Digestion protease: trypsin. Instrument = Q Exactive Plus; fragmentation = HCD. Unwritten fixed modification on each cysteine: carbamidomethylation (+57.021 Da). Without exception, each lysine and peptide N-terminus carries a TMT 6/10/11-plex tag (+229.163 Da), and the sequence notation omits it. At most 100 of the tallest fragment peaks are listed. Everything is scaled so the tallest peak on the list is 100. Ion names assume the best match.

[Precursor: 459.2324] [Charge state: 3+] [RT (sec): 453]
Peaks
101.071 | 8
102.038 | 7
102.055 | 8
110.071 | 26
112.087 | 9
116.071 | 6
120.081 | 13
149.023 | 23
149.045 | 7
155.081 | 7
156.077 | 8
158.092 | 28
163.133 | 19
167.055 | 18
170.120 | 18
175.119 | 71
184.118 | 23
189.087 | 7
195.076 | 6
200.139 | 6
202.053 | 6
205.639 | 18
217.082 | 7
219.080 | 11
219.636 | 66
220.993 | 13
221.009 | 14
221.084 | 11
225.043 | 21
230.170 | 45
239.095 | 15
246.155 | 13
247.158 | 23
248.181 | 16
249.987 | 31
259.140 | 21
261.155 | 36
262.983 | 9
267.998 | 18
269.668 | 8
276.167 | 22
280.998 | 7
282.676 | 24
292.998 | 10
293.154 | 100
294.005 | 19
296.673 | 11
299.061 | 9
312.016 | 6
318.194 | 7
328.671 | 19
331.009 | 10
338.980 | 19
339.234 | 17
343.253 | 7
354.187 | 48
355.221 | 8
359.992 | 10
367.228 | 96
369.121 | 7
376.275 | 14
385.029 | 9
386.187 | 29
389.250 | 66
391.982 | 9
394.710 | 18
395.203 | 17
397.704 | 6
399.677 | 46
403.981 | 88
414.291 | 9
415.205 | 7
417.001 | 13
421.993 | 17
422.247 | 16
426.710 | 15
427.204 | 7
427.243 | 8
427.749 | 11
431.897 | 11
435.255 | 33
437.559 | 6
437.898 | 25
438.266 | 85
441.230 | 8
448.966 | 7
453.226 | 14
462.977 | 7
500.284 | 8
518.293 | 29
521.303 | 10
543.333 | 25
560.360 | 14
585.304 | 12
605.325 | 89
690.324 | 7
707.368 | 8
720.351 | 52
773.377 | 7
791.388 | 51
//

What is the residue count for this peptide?
Residue count: 10.

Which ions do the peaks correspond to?
y1 175.12
y2 276.17
y3 389.25
y4 518.29
y5 605.33
y6 720.35
y7 791.39
b1 367.23
b1^2 184.12
b2 438.27
b2^2 219.64
b3 585.30
b3^2 293.15
b4^2 328.67
b5^2 386.19
y1-NH3 158.09
y2-NH3 259.14
y4-H2O 500.28
y7-H2O 773.38
b3-CH4SO 521.30
b5-CH4SO 707.37
a1 339.23
parent-CH4SO^3 437.90
parent-H2O^3 453.23
SE-CO internal 189.09
SE internal 217.08
AM[+15.9949] internal 219.08
E immonium 102.06
H immonium 110.07
R-NH3 immonium 112.09
intact tag 230.17

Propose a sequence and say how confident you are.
{"HAM[+15.9949]ADSEITR": "99%"}

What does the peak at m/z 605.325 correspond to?
Peak m/z 605.325 -> y5: the last 5 residues (SEITR), charge 1+.

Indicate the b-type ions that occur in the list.
b1, b2, b3, b4 and b5.